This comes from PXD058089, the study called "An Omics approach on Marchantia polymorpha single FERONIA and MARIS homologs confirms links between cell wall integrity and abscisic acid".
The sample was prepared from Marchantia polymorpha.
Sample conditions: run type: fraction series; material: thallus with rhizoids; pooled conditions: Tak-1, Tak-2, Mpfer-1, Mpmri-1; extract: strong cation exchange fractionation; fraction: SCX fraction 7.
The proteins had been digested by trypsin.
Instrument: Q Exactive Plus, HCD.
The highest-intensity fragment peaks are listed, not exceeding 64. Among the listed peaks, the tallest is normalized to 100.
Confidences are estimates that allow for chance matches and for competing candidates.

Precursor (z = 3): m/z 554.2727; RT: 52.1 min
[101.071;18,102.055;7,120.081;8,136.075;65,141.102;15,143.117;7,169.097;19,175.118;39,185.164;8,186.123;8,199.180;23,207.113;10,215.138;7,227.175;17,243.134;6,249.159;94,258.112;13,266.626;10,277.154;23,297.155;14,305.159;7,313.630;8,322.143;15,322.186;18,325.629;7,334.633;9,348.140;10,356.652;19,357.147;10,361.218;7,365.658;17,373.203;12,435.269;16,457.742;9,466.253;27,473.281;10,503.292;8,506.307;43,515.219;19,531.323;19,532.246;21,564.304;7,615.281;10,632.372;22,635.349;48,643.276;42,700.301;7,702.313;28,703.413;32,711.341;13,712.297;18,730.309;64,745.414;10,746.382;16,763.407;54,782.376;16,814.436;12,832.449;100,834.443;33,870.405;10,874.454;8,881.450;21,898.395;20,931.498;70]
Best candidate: DRENQSPAQEALFR [99%]
Molecular formula: C69H109N23O25; Mass error: -0.1 ppm; Intensity explained: 55%; Bond coverage: 10 of 13; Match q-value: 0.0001; Precursor neutral mass: 1659.796 Da; Stretches of unproven order: D1-N4
Annotation:
[101.071;18 <immonium Q>,102.055;7 <immonium E>,120.081;8 <immonium F>,136.075;65 <unassigned>,141.102;15 <int(PA-CO)>,143.117;7 <unassigned>,169.097;19 <int(PA)>,175.118;39 <y1>,185.164;8 <unassigned>,186.123;8 <unassigned>,199.180;23 <unassigned>,207.113;10 <unassigned>,215.138;7 <unassigned>,227.175;17 <unassigned>,243.134;6 <unassigned>,249.159;94 <unassigned>,258.112;13 <b4 2+>,266.626;10 <unassigned>,277.154;23 <unassigned>,297.155;14 <int(PAQ)>,305.159;7 <y2-NH3>,313.630;8 <b5-NH3 2+>,322.143;15 <b5 2+>,322.186;18 <y2>,325.629;7 <unassigned>,334.633;9 <unassigned>,348.140;10 <unassigned>,356.652;19 <b6-H2O 2+>,357.147;10 <b6-NH3 2+>,361.218;7 <unassigned>,365.658;17 <b6 2+>,373.203;12 <y6-H2O 2+>,435.269;16 <y3>,457.742;9 <y8-NH3 2+>,466.253;27 <y8 2+>,473.281;10 <unassigned>,503.292;8 <unassigned>,506.307;43 <y4>,515.219;19 <b4>,531.323;19 <unassigned>,532.246;21 <unassigned>,564.304;7 <unassigned>,615.281;10 <a5>,632.372;22 <unassigned>,635.349;48 <y5>,643.276;42 <b5>,700.301;7 <unassigned>,702.313;28 <a6>,703.413;32 <unassigned>,711.341;13 <unassigned>,712.297;18 <b6-H2O>,730.309;64 <b6>,745.414;10 <unassigned>,746.382;16 <y6-NH3>,763.407;54 <y6>,782.376;16 <unassigned>,814.436;12 <unassigned>,832.449;100 <unassigned>,834.443;33 <y7>,870.405;10 <a8>,874.454;8 <unassigned>,881.450;21 <unassigned>,898.395;20 <b8>,931.498;70 <y8>]